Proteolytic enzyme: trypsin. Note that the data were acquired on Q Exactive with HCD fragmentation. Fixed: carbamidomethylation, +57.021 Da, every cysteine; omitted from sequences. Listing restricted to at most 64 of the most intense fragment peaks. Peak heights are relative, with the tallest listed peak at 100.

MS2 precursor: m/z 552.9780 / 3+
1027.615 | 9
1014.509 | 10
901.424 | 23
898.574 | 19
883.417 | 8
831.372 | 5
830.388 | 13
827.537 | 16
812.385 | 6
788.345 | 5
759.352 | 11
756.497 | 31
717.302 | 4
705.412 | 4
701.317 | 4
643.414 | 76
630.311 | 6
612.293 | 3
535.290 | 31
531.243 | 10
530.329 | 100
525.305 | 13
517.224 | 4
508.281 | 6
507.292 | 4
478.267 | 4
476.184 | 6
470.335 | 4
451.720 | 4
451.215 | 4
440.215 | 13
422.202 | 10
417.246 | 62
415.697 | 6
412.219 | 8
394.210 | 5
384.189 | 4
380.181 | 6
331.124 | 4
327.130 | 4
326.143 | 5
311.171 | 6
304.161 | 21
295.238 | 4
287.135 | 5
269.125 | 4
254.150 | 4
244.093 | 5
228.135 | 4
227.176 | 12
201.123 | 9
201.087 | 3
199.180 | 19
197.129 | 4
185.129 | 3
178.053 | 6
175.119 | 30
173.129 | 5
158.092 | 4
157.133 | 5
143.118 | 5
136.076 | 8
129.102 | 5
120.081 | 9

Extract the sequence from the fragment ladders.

The precursor appears at m/z 552.9780 with charge 3+; its neutral mass is 1655.912 Da.

The y series is read from the C-terminus and starts from water plus a proton (19.018):
y1 175.119: +156.101 = R
y2 304.161: +129.042 = E
y3 417.246: +113.085 = L/I
y4 530.329: +113.083 = L/I
y5 643.414: +113.085 = L/I
y6 756.497: +113.083 = L/I
y7 827.537: +71.040 = A
y8 898.574: +71.037 = A
y9 1027.615: +129.041 = E
Beyond the last y ion, up to the whole peptide (MH+): 629.30 = an unresolved gap

b series from the N-terminal end, starting value H+ (1.007):
b2 201.123: +200.116 = a gap that fits L/I + S, or T + V (order open)
b(n) 531.243: +330.120 = an unresolved gap
b(n) 630.311: +99.068 = V
b(n) 759.352: +129.041 = E
b(n) 830.388: +71.036 = A
b(n) 901.424: +71.036 = A
b(n) 1014.509: +113.085 = L/I

So far the sequence reads [gap 200.116][gap 330.120]VEAALLLLER, with masses in place of the unread parts. Mass does not tell L from I, so L stands for either.

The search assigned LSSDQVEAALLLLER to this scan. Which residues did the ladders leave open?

200.116 = LS (calculated 200.116)
330.120 = SDQ (calculated 330.118)
Whole peptide: calculated 1655.909 Da, measured 1655.912.

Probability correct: 0.99
Identified fragments: 175.119: y1; 304.161: y2; 417.246: y3; 530.329: y4; 643.414: y5; 756.497: y6; 827.537: y7; 898.574: y8; 1027.615: y9; 201.123: b2; 531.243: b5; 630.311: b6; 759.352: b7; 830.388: b8; 901.424: b9; 1014.509: b10; 158.092: y1-NH3; 287.135: y2-NH3; 612.293: b6-H2O; 812.385: b8-H2O; 883.417: b9-H2O; 173.129: a2; 157.133: internal-AL-CO; 185.129: internal-AL; 199.180: internal-LL-CO; 201.087: internal-EA; 227.176: internal-LL; 228.135: internal-QV; 244.093: internal-DQ; 331.124: internal-SDQ